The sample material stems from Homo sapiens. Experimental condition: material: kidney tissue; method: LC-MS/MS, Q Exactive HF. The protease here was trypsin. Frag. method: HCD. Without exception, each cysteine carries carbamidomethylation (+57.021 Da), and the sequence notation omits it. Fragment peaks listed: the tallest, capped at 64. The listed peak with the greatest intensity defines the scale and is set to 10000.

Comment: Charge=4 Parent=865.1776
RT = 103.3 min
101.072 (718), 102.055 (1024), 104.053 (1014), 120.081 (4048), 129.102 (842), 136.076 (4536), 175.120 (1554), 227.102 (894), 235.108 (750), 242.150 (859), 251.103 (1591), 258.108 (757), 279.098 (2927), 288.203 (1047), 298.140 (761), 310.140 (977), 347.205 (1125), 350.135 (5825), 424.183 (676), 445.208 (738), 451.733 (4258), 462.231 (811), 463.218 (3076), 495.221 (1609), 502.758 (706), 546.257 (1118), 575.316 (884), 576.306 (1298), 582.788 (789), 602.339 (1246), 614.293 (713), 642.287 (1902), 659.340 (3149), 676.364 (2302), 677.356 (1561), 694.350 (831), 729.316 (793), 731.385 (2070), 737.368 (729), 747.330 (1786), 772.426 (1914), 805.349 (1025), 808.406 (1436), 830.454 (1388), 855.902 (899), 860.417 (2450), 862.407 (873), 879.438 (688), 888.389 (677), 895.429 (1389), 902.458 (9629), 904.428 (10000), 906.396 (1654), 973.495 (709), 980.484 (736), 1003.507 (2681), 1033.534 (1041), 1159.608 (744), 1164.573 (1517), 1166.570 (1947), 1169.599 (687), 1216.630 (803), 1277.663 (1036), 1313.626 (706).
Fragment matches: 175.120 y1 | 347.205 y3 | 462.231 y4 | 575.316 y5 | 676.364 y6 | 902.458 y8 | 451.733 y8^2 | 1003.507 y9 | 1166.570 y10 | 855.902 y16^2 | 904.428 y17^2 | 279.098 b2 | 350.135 b3 | 463.218 b4 | 576.306 b5 | 677.356 b6 | 895.429 y17-H2O^2 | 445.208 b4-H2O | 659.340 b6-H2O | 772.426 b7-H2O | 1216.630 b11-H2O | 251.103 a2 | 227.102 int PE | 235.108 int YA | 242.150 int QL | 298.140 int PAE | 310.140 int PPD | 424.183 int PPDGG | 495.221 int PPDGGA | 101.072 imm Q | 102.055 imm E | 120.081 imm F | 136.076 imm Y
First choice: DYALLTLPAEFSSQLPPDGGAFYTPETIDTAR selected as M+1
Est. probability: 0.90
Taxon: Homo sapiens
Precursor neutral mass: 3456.681 Da (M+1 peak)